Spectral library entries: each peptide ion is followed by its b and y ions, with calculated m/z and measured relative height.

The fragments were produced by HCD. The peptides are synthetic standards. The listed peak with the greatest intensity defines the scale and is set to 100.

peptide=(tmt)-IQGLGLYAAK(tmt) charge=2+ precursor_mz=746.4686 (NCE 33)
343.254 100 b1
376.276 64 y1
447.313 38 y2
471.313 49 b2
518.350 37 y3
528.334 29 b3
641.418 37 b4
681.413 48 y4
698.440 27 b5
794.497 11 y5
811.524 37 b6
851.519 48 y6
964.603 12 y7
974.587 26 b7
1021.624 38 y8
1045.624 21 b8
1116.661 17 b9
1149.683 40 y9

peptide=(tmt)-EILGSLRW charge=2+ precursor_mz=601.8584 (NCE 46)
205.097 17 y1
359.213 100 b1
361.198 10 y2
472.297 79 b2
585.381 43 b3
618.336 9 y5
642.402 68 b4
729.434 61 b5
731.420 14 y6
844.504 26 y7

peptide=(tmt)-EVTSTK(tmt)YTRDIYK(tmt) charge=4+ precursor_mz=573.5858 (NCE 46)
270.173 2 y2^2
359.213 81 b1
376.276 98 y1
384.229 4 y4^2
458.281 45 b2
462.279 5 y5^2
508.964 3 b9^3
512.803 3 y6^2
539.339 100 y2
547.307 17 b10^3
549.327 4 y9^3
552.837 55 b6^2
559.329 20 b3
594.335 4 y7^2
612.021 6 y11^3
634.369 12 b7^2
639.356 2 b12^3
645.043 11 y12^3
646.361 14 b4
652.423 32 y3
684.892 7 b8^2
747.409 9 b5
767.450 20 y4
820.456 4 b10^2
867.004 6 y10^2
917.527 3 y11^2
958.530 4 b12^2

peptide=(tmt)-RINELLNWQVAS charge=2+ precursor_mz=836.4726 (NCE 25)
177.087 2 y2
276.155 3 y3
386.271 2 b1
404.214 4 y4
484.808 3 b6^2
541.830 6 b7^2
590.293 2 y5
634.869 12 b8^2
698.899 99 b9^2
742.441 5 b4
748.433 100 b10^2
783.951 72 b11^2
855.525 4 b5
968.609 7 b6
1082.652 8 b7
1268.731 4 b8
1396.790 6 b9

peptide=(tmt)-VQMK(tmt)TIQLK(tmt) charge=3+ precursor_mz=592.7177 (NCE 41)
329.239 85 b1
376.276 100 y1
457.297 82 b2
473.301 33 b4^2
489.360 64 y2
523.825 56 b5^2
580.367 34 b6^2
588.338 31 b3
594.908 14 y6^2
617.418 68 y3
644.397 57 b7^2
660.428 19 y7^2
700.939 12 b8^2
724.457 34 y8^2
730.502 35 y4
831.550 43 y5
945.596 8 b4
1046.643 7 b5
1159.727 4 b6
1188.808 3 y6
1287.786 5 b7
1319.849 2 y7

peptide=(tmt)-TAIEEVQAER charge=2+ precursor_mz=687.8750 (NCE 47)
175.119 100 y1
304.162 8 y2
331.218 49 b1
375.199 12 y3
402.255 64 b2
503.257 7 y4
515.339 50 b3
602.326 20 y5
644.382 70 b4
731.368 12 y6
773.424 69 b5
860.411 7 y7
872.493 10 b6
973.495 4 y8
1000.551 3 b7
1044.532 6 y9

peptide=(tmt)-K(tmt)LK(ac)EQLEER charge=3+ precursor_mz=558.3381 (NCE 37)
175.119 57 y1
294.218 19 b1^2
304.162 85 y2
350.760 9 b2^2
433.204 4 y3
435.812 30 b3^2
500.334 39 b4^2
546.288 8 y4
564.363 100 b5^2
587.428 5 b1
620.905 41 b6^2
674.347 14 y5
685.426 77 b7^2
700.512 1 b2
749.948 26 b8^2
803.389 13 y6
870.618 2 b3
973.495 8 y7
999.660 4 b4
1086.579 10 y8

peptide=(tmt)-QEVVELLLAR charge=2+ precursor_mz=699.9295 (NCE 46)
175.119 75 y1
246.156 13 y2
358.229 34 b1
359.240 12 y3
472.324 8 y4
487.271 65 b2
585.408 23 y5
586.340 64 b3
685.408 47 b4
714.451 6 y6
813.519 8 y7
814.451 100 b5
912.588 10 y8
927.535 29 b6
1040.619 5 b7
1041.630 9 y9

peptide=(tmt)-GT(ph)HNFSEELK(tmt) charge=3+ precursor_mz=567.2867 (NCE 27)
245.184 2 y2^2
303.136 7 b3^2
360.157 100 b4^2
374.226 2 y4^2
376.276 85 y1
417.742 1 y5^2
433.692 83 b5^2
468.206 41 b2
477.208 33 b6^2
489.360 67 y2
491.276 4 y6^2
541.729 41 b7^2
605.265 7 b3
606.250 70 b8^2
616.827 2 y8^2
618.402 52 y3
662.792 12 b9^2
719.307 6 b4
747.445 31 y4
834.477 47 y5
866.376 3 b5
981.545 11 y6